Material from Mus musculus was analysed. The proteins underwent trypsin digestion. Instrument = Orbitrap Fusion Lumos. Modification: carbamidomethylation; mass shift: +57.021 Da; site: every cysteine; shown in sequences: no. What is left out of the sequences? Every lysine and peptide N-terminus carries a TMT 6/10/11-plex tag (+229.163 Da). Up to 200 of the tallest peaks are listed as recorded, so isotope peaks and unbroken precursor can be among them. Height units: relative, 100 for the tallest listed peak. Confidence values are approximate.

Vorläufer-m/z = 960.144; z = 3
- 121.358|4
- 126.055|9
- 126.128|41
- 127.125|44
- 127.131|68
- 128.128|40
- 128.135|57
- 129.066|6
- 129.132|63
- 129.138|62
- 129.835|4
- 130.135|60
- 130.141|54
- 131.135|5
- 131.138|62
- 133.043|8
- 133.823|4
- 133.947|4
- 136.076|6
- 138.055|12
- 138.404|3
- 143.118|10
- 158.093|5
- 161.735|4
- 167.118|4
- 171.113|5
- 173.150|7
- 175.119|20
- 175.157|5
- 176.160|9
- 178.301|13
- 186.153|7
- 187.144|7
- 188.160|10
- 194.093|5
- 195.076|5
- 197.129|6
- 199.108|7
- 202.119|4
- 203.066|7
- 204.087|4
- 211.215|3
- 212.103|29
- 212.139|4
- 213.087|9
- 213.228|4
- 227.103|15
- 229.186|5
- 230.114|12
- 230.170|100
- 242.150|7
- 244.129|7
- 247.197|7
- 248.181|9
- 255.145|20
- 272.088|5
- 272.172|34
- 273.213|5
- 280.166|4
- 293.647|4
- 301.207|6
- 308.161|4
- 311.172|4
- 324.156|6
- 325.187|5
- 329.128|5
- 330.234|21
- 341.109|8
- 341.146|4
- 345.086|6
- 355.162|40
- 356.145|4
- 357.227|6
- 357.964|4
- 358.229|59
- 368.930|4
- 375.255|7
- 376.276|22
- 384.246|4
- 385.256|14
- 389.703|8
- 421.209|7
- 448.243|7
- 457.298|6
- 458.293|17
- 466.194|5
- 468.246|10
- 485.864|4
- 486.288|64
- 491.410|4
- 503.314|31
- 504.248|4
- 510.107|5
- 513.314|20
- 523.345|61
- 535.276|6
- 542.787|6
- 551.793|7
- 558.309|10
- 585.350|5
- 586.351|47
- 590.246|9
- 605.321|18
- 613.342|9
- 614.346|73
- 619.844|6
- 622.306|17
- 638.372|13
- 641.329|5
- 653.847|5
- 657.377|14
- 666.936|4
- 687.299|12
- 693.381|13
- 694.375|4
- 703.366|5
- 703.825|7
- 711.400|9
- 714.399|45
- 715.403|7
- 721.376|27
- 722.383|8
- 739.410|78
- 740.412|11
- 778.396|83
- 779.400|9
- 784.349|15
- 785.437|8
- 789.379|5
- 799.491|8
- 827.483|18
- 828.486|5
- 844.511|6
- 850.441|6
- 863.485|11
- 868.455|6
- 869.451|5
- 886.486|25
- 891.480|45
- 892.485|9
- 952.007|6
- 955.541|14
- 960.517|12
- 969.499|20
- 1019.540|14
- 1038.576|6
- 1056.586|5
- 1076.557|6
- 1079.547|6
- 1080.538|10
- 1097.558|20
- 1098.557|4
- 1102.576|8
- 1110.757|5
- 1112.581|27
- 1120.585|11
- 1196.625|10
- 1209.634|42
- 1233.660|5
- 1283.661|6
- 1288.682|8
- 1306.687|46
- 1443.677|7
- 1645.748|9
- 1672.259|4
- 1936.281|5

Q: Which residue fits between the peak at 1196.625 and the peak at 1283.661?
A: The peaks are 87.036 apart, matching serine (S) with residue mass 87.032.

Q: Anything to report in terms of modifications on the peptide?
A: Affirmative: oxidation on M2.

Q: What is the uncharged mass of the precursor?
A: 2877.410 Da = 3 × (m/z − 1.00728).

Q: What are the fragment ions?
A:
- 175.119: y1 +R
- 272.172: y2 +P
- 385.256: y3 +L
- 513.314: y4 +Q
- 739.410: y6 +PE
- 868.455: y7 +E
- 969.499: y8 +T
- 1097.558: y9 +Q
- 1196.625: y10 +V
- 1283.661: y11 +S
- 1443.677: y12 +C
- 1645.748: y14 +SD
- 301.207: b1 +A
- 448.243: b2 +M[+15.9949]
- 535.276: b3 +S
- 622.306: b4 +S
- 721.376: b5 +V
- 778.396: b6 +G
- 891.480: b7 +I
- 1019.540: b8 +Q
- 1120.585: b9 +T
- 1233.660: b10 +I
- 158.093: y1-NH3
- 255.145: y2-NH3
- 850.441: y7-H2O
- 1080.538: y9-NH3
- 384.246: b2-CH4SO
- 558.309: b4-CH4SO
- 657.377: b5-CH4SO
- 703.366: b5-H2O
- 714.399: b6-CH4SO
- 827.483: b7-CH4SO
- 955.541: b8-CH4SO
- 1056.586: b9-CH4SO
- 1102.576: b9-H2O
- 273.213: a1
- 693.381: a5
- 863.485: a7
- 244.129: int SVG
- 355.162: int PEQ
- 356.145: int EPE
- 468.246: int PEQL
- 133.043: imm(C(cam))
- 230.170: cleaved tag
- 126.128: reporter ion
- 127.125: reporter ion
- 127.131: reporter ion
- 128.128: reporter ion
- 128.135: reporter ion
- 129.132: reporter ion
- 129.138: reporter ion
- 130.135: reporter ion
- 130.141: reporter ion
- 131.135: reporter ion
- 131.138: reporter ion
- 715.403: b6-CH4SO iso1
- 722.383: b5 iso1
- 740.412: y6 iso1
- 779.400: b6 iso1
- 828.486: b7-CH4SO iso1
- 869.451: y7 iso1
- 892.485: b7 iso1
- 1098.557: y9 iso1

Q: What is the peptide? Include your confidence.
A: AM[+15.9949]SSVGIQTISDCSVQTEPEQLPR
Est. probability: 99%
Runners-up: nothing close